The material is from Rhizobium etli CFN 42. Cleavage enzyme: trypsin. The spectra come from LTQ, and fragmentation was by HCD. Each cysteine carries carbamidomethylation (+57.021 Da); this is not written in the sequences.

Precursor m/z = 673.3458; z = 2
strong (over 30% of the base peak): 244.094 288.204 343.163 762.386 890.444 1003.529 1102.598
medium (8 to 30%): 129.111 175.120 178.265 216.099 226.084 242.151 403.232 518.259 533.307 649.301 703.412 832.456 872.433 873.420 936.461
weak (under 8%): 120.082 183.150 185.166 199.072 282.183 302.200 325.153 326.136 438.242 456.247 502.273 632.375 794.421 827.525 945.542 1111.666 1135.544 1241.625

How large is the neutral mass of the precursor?
Result 1344.677 Da; calc: (m/z − 1.00728) × 2.

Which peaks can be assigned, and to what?
175.120  y1
216.099  a2
226.084  b2-H2O
242.151  internal-LQ
244.094  b2
288.204  y2
325.153  y5^2
326.136  b3-NH3
343.163  b3
403.232  y3
456.247  b4
502.273  y8^2
518.259  y4
649.301  y5
762.386  y6
872.433  y7-H2O
873.420  y7-NH3
890.444  y7
1003.529  y8
1102.598  y9

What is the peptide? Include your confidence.
NEVLQLMDDLR (confident)

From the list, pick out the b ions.
b2, b3 and b4.

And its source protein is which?
Lipoyl synthase (lipA, Q2K8V9), residues 235 to 245.

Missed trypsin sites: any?
No missed cleavages.

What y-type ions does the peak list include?
y1, y2, y3, y4, y5, y6, y7, y8 and y9.